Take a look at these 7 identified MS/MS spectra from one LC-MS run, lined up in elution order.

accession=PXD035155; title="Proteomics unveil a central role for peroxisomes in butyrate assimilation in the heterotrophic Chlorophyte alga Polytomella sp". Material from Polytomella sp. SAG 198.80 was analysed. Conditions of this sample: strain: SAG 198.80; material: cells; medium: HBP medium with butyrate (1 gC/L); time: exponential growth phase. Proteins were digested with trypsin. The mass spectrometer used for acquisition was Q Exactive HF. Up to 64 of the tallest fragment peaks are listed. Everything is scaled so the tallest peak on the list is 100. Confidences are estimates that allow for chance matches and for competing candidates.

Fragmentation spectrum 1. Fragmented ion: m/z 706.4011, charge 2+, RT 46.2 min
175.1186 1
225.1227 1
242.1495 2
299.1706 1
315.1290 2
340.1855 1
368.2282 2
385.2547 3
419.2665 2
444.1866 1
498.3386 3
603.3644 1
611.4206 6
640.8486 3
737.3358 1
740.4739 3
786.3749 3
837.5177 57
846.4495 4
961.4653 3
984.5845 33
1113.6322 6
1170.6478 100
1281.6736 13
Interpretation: IQGEFPEILPIR
P(correct): 0.99
Mods: none
Elemental formula: C66H106N16O18
Ions assigned:
175.1186 1 y1
225.1227 1 b2-NH3
242.1495 2 b2
299.1706 1 b3
315.1290 2 int(QGE)
340.1855 1 int(PEI)
368.2282 2 y3-NH3
385.2547 3 y3
419.2665 2 y7++
444.1866 1 unassigned
498.3386 3 y4
603.3644 1 unassigned
611.4206 6 y5
640.8486 3 y11-H2O++
737.3358 1 unassigned
740.4739 3 unassigned
786.3749 3 unassigned
837.5177 57 y7
846.4495 4 unassigned
961.4653 3 unassigned
984.5845 33 y8
1113.6322 6 y9
1170.6478 100 y10
1281.6736 13 y11-NH3

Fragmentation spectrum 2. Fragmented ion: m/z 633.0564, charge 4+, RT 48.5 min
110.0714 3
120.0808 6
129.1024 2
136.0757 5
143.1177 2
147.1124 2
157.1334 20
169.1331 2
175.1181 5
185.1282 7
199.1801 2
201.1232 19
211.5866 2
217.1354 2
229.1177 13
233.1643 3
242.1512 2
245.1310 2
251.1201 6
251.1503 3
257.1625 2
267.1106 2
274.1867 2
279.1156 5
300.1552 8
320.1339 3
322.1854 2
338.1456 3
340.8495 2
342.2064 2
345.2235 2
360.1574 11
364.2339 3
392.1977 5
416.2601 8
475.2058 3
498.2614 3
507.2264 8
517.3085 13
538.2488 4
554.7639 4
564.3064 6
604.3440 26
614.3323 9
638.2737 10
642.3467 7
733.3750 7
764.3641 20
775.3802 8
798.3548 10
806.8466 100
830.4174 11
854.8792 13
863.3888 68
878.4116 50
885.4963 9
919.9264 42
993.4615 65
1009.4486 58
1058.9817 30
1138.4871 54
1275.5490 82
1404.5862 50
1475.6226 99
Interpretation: ALDIMFILHAEHEMNC[+57.0215]STAAVR
P(correct): 0.99
Mods: carbamidomethylation on C16
Elemental formula: C108H173N31O33S3
Ions assigned:
110.0714 3 imm(H)
120.0808 6 imm(F)
129.1024 2 unassigned
136.0757 5 unassigned
143.1177 2 unassigned
147.1124 2 unassigned
157.1334 20 a2
169.1331 2 unassigned
175.1181 5 y1
185.1282 7 b2
199.1801 2 unassigned
201.1232 19 int(LD-CO)
211.5866 2 unassigned
217.1354 2 int(IM-CO)
229.1177 13 int(LD)
233.1643 3 unassigned
242.1512 2 unassigned
245.1310 2 int(IM)
251.1201 6 int(MF-CO)
251.1503 3 int(LH)
257.1625 2 y2-NH3
267.1106 2 unassigned
274.1867 2 y2
279.1156 5 int(MF)
300.1552 8 b3
320.1339 3 int(HAE-H2O)
322.1854 2 int(LHA)
338.1456 3 int(HAE)
340.8495 2 unassigned
342.2064 2 unassigned
345.2235 2 y3
360.1574 11 int(DIM)
364.2339 3 int(ILH)
392.1977 5 int(IMF)
416.2601 8 y4
475.2058 3 int(HAEH)
498.2614 3 unassigned
507.2264 8 int(DIMF)
517.3085 13 y5
538.2488 4 unassigned
554.7639 4 unassigned
564.3064 6 unassigned
604.3440 26 y6
614.3323 9 unassigned
638.2737 10 y11++
642.3467 7 unassigned
733.3750 7 unassigned
764.3641 20 y7
775.3802 8 unassigned
798.3548 10 unassigned
806.8466 100 y14++
830.4174 11 unassigned
854.8792 13 y15-NH3++
863.3888 68 y15++
878.4116 50 y8
885.4963 9 unassigned
919.9264 42 y16++
993.4615 65 y17++
1009.4486 58 y9
1058.9817 30 y18++
1138.4871 54 y10
1275.5490 82 y11
1404.5862 50 y12
1475.6226 99 y13

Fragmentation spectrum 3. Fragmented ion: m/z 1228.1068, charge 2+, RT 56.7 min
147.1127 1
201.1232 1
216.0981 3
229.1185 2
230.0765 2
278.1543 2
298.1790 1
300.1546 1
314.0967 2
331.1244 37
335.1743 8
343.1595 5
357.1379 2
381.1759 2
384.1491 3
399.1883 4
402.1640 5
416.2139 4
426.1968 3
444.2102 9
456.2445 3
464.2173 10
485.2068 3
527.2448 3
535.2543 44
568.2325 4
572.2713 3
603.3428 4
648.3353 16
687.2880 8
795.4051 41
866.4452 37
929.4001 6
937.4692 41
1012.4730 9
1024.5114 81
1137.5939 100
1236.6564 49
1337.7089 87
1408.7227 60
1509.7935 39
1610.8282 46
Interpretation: TNDLAGDGTTTATVLSAAFIAEGMK
P(correct): 0.99
Mods: none
Elemental formula: C104H171N27O39S
Ions assigned:
147.1127 1 y1
201.1232 1 int(TV)
216.0981 3 b2
229.1185 2 int(DL)
230.0765 2 int(ND)
278.1543 2 y2
298.1790 1 unassigned
300.1546 1 int(DLA)
314.0967 2 b3-NH3
331.1244 37 b3
335.1743 8 y3
343.1595 5 int(NDL)
357.1379 2 unassigned
381.1759 2 unassigned
384.1491 3 unassigned
399.1883 4 unassigned
402.1640 5 unassigned
416.2139 4 a4
426.1968 3 b4-H2O
444.2102 9 b4
456.2445 3 unassigned
464.2173 10 y4
485.2068 3 unassigned
527.2448 3 unassigned
535.2543 44 y5
568.2325 4 unassigned
572.2713 3 b6
603.3428 4 unassigned
648.3353 16 y6
687.2880 8 b7
795.4051 41 y7
866.4452 37 y8
929.4001 6 unassigned
937.4692 41 y9
1012.4730 9 unassigned
1024.5114 81 y10
1137.5939 100 y11
1236.6564 49 y12
1337.7089 87 y13
1408.7227 60 unassigned
1509.7935 39 y15
1610.8282 46 y16

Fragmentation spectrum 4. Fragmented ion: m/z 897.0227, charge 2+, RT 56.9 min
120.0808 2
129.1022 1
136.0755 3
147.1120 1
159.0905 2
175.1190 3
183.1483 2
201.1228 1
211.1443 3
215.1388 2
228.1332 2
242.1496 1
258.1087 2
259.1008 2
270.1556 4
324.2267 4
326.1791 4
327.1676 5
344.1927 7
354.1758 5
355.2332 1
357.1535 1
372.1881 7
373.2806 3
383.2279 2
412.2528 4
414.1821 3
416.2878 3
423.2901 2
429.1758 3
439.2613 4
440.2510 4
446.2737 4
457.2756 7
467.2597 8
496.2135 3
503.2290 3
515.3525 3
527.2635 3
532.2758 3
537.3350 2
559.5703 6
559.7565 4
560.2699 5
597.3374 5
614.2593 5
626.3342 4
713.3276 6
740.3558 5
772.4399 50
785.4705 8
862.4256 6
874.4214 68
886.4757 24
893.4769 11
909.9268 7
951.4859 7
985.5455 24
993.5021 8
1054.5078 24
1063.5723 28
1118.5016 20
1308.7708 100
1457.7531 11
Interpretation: GGSGLLPLLVNPC[+57.0215]VGLVK
P(correct): 0.99
Mods: carbamidomethylation on C13
Elemental formula: C81H141N21O22S
Ions assigned:
120.0808 2 unassigned
129.1022 1 y1-H2O
136.0755 3 unassigned
147.1120 1 y1
159.0905 2 unassigned
175.1190 3 unassigned
183.1483 2 int(LP-CO)
201.1228 1 unassigned
211.1443 3 int(LP)
215.1388 2 unassigned
228.1332 2 unassigned
242.1496 1 unassigned
258.1087 2 unassigned
259.1008 2 b4
270.1556 4 unassigned
324.2267 4 int(LLP)
326.1791 4 unassigned
327.1676 5 unassigned
344.1927 7 a5
354.1758 5 b5-H2O
355.2332 1 unassigned
357.1535 1 unassigned
372.1881 7 b5
373.2806 3 unassigned
383.2279 2 unassigned
412.2528 4 unassigned
414.1821 3 int(PC[+57.0215]VG)
416.2878 3 y4
423.2901 2 unassigned
429.1758 3 unassigned
439.2613 4 unassigned
440.2510 4 unassigned
446.2737 4 unassigned
457.2756 7 unassigned
467.2597 8 b6-H2O
496.2135 3 unassigned
503.2290 3 unassigned
515.3525 3 y5
527.2635 3 int(PC[+57.0215]VGL)
532.2758 3 unassigned
537.3350 2 int(PLLVN)
559.5703 6 unassigned
559.7565 4 unassigned
560.2699 5 unassigned
597.3374 5 unassigned
614.2593 5 unassigned
626.3342 4 int(PC[+57.0215]VGLV)
713.3276 6 unassigned
740.3558 5 unassigned
772.4399 50 y7
785.4705 8 unassigned
862.4256 6 unassigned
874.4214 68 unassigned
886.4757 24 y8
893.4769 11 unassigned
909.9268 7 unassigned
951.4859 7 unassigned
985.5455 24 y9
993.5021 8 unassigned
1054.5078 24 unassigned
1063.5723 28 unassigned
1118.5016 20 unassigned
1308.7708 100 y12
1457.7531 11 unassigned

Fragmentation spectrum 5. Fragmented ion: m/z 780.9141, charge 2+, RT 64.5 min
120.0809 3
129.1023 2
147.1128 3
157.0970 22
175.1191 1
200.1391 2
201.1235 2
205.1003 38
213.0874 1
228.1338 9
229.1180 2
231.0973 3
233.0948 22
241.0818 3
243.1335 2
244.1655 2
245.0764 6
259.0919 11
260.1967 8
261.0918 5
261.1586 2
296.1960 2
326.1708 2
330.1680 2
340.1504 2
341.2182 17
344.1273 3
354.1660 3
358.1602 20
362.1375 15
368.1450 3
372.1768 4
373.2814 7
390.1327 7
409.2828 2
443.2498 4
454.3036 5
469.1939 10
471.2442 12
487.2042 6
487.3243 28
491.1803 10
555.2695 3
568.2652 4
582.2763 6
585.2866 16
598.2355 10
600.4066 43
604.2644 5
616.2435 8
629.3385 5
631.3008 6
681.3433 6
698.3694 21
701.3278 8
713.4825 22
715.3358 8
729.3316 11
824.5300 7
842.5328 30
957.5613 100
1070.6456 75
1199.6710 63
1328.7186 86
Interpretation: TMEELDEILNILK
P(correct): 0.99
Mods: none
Elemental formula: C68H117N15O24S
Ions assigned:
120.0809 3 unassigned
129.1023 2 y1-H2O
147.1128 3 y1
157.0970 22 unassigned
175.1191 1 unassigned
200.1391 2 int(LN-CO)
201.1235 2 int(LD-CO)
205.1003 38 a2
213.0874 1 unassigned
228.1338 9 int(LN)
229.1180 2 int(LD)
231.0973 3 int(EE-CO)
233.0948 22 b2
241.0818 3 int(EE-H2O)
243.1335 2 int(EL)
244.1655 2 unassigned
245.0764 6 int(DE)
259.0919 11 int(EE)
260.1967 8 y2
261.0918 5 int(ME)
261.1586 2 unassigned
296.1960 2 unassigned
326.1708 2 unassigned
330.1680 2 unassigned
340.1504 2 int(ELD-H2O)
341.2182 17 int(ILN)
344.1273 3 b3-H2O
354.1660 3 int(EEL-H2O)
358.1602 20 int(ELD)
362.1375 15 b3
368.1450 3 unassigned
372.1768 4 int(EEL)
373.2814 7 y3
390.1327 7 int(MEE)
409.2828 2 unassigned
443.2498 4 unassigned
454.3036 5 int(ILNI)
469.1939 10 unassigned
471.2442 12 int(LDEI)
487.2042 6 int(EELD)
487.3243 28 y4
491.1803 10 b4
555.2695 3 unassigned
568.2652 4 unassigned
582.2763 6 unassigned
585.2866 16 unassigned
598.2355 10 unassigned
600.4066 43 y5
604.2644 5 b5
616.2435 8 unassigned
629.3385 5 unassigned
631.3008 6 unassigned
681.3433 6 unassigned
698.3694 21 unassigned
701.3278 8 unassigned
713.4825 22 unassigned
715.3358 8 unassigned
729.3316 11 unassigned
824.5300 7 y7-H2O
842.5328 30 y7
957.5613 100 y8
1070.6456 75 y9
1199.6710 63 unassigned
1328.7186 86 y11

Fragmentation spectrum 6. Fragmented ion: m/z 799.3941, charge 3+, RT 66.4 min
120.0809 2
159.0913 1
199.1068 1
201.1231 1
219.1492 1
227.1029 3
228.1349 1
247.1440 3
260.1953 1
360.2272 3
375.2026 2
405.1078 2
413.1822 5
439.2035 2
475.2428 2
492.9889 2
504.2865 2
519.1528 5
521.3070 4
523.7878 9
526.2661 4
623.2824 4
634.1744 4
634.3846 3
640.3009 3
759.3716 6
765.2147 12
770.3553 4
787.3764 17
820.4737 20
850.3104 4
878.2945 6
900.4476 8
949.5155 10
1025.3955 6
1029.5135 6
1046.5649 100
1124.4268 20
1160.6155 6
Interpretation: VFIMDNC[+57.0215]EDIIPEWLNFIK
P(correct): 0.99
Mods: carbamidomethylation on C7
Elemental formula: C111H166N24O31S2
Ions assigned:
120.0809 2 imm(F)
159.0913 1 imm(W)
199.1068 1 int(PE-CO)
201.1231 1 unassigned
219.1492 1 a2
227.1029 3 int(PE)
228.1349 1 int(LN)
247.1440 3 b2
260.1953 1 y2
360.2272 3 b3
375.2026 2 int(LNF)
405.1078 2 int(C[+57.0215]ED)
413.1822 5 int(PEW)
439.2035 2 unassigned
475.2428 2 unassigned
492.9889 2 unassigned
504.2865 2 y4-NH3
519.1528 5 int(DNC[+57.0215]E)
521.3070 4 y4
523.7878 9 y8++
526.2661 4 int(IPEW)
623.2824 4 unassigned
634.1744 4 unassigned
634.3846 3 y5
640.3009 3 unassigned
759.3716 6 unassigned
765.2147 12 unassigned
770.3553 4 unassigned
787.3764 17 int(PEWLNF)
820.4737 20 y6
850.3104 4 unassigned
878.2945 6 unassigned
900.4476 8 unassigned
949.5155 10 y7
1025.3955 6 unassigned
1029.5135 6 unassigned
1046.5649 100 y8
1124.4268 20 b9
1160.6155 6 unassigned

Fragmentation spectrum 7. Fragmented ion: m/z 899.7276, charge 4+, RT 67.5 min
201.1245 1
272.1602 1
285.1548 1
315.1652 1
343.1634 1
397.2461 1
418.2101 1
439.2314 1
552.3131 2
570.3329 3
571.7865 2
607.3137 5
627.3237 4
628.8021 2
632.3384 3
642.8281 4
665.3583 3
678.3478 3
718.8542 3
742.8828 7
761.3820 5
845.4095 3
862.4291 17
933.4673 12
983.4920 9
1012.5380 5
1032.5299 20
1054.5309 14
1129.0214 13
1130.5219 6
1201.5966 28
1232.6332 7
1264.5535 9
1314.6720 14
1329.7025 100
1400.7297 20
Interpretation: SIAPSIVADSASTAAAAAAAATAALAAPSIVATETINER
P(correct): 0.90
Mods: none
Elemental formula: C153H259N43O56
Ions assigned:
201.1245 1 b2
272.1602 1 b3
285.1548 1 int(AAAA)
315.1652 1 int(TAAA)
343.1634 1 unassigned
397.2461 1 int(PSIV)
418.2101 1 y3
439.2314 1 unassigned
552.3131 2 unassigned
570.3329 3 unassigned
571.7865 2 unassigned
607.3137 5 unassigned
627.3237 4 unassigned
628.8021 2 unassigned
632.3384 3 y5
642.8281 4 unassigned
665.3583 3 y12++
678.3478 3 unassigned
718.8542 3 unassigned
742.8828 7 unassigned
761.3820 5 y6
845.4095 3 y7-NH3
862.4291 17 y7
933.4673 12 y8
983.4920 9 unassigned
1012.5380 5 b11
1032.5299 20 y9
1054.5309 14 unassigned
1129.0214 13 unassigned
1130.5219 6 unassigned
1201.5966 28 unassigned
1232.6332 7 y11
1264.5535 9 unassigned
1314.6720 14 unassigned
1329.7025 100 y12
1400.7297 20 y13